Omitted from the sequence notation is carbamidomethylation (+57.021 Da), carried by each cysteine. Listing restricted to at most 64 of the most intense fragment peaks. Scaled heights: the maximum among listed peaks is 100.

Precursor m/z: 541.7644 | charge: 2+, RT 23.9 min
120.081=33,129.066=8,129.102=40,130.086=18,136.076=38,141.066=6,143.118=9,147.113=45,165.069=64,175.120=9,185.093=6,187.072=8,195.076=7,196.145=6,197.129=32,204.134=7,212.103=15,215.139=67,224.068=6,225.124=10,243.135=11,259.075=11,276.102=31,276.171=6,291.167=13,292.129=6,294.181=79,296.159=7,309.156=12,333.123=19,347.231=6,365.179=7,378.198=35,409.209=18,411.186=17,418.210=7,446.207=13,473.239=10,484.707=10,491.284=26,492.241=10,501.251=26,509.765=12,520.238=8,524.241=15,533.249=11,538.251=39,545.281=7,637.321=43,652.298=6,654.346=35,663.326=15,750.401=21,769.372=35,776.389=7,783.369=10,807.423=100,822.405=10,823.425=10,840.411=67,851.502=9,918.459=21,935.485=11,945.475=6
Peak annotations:
120.081	immonium F
129.102	y1-H2O
130.086	y1-NH3
147.113	y1
212.103	b2-CH4SO
259.075	b2-NH3
276.102	b2
276.171	y2-H2O
294.181	y2
333.123	b3
409.209	y3
418.210	a4
446.207	b4
509.765	parent-CH4SO(2+)
520.238	y4-H2O
533.249	parent-NH3(2+)
538.251	y4
545.281	b5
637.321	y5
750.401	y6
807.423	y7
918.459	y8-NH3
935.485	y8
Candidate: M[Oxidation]QGLVEDFK (near certain)
Mods: oxidation on M1
Theoretical neutral mass: 1081.5114 Da
Error: +2.6 ppm
Backbone bonds with an ion: 8 of 8
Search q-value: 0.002
Cleavage: one end was not made by the enzyme
Residues whose order the peaks leave open: none

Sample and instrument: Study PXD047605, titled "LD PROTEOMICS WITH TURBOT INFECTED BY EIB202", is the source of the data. Taxon: Scophthalmus maximus. Sample details: material: liver lipid droplets; time: 48 hours post-injection; treatment: PBS injection (control). Proteins were cut into peptides with trypsin. These are HCD spectra acquired on Q Exactive HF.